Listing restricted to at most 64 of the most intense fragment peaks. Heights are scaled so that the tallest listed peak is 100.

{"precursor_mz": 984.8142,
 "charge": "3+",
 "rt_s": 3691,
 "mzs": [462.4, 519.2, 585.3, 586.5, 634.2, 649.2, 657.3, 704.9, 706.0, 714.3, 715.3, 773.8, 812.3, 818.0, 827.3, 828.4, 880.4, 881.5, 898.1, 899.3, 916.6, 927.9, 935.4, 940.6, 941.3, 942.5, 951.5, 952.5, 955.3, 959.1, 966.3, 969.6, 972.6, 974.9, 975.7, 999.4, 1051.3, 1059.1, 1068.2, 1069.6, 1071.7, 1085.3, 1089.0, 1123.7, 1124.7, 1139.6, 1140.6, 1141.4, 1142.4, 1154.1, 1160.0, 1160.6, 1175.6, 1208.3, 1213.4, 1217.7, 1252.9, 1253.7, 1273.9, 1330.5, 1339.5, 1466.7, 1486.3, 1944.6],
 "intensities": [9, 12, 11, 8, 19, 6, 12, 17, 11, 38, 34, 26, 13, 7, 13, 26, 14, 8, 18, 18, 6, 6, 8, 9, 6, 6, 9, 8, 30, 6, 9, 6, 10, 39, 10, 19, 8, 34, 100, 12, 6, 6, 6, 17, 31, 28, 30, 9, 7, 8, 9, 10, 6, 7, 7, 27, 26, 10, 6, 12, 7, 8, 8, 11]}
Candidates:
1. (-17.03)-QFFLDAIHPTEAIFSEDKSTTEPAFK (confidence 0.99)
Modifications: cyclisation to pyroglutamate on the N-terminus; Chemical formula: C137H198N30O43; Intensity explained: 44%; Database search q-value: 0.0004; Species: Mus musculus; Precursor neutral mass: 2951.421 Da
Peak assignments:
- y4+, 462.4
- y8+, 880.4
- y10+ +DK, 1123.7
- y12+ +SE, 1339.5
- y17++, 951.5
- y18++ +P, 999.4
- y19++ +H, 1068.2
- y20++ +I, 1124.7
- y21++ +A, 1160.0
- y21+++, 773.8
- y22++ +D, 1217.7
- y22+++, 812.3
- b4+, 519.2
- b5+ +D, 634.2
- b8+ +AIH, 955.3
- b13+, 1466.7
- b17+, 1944.6
- b24++, 1330.5
- y19-H2O++, 1059.1
- b19-H2O++, 1071.7
- y8+ iso1, 881.5

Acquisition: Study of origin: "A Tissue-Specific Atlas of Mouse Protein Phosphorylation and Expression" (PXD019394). Taxon: Mus musculus. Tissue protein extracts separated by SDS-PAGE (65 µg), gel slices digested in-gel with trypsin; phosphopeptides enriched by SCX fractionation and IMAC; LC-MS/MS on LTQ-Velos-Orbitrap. Sample details: run type: fraction series; material: testis; extract: phosphopeptides, SCX-IMAC enrichment; fraction: 11. The digesting enzyme was trypsin. The peptide ions were fragmented by CID. Fragment masses are of low resolution, good to about 0.5 m/z.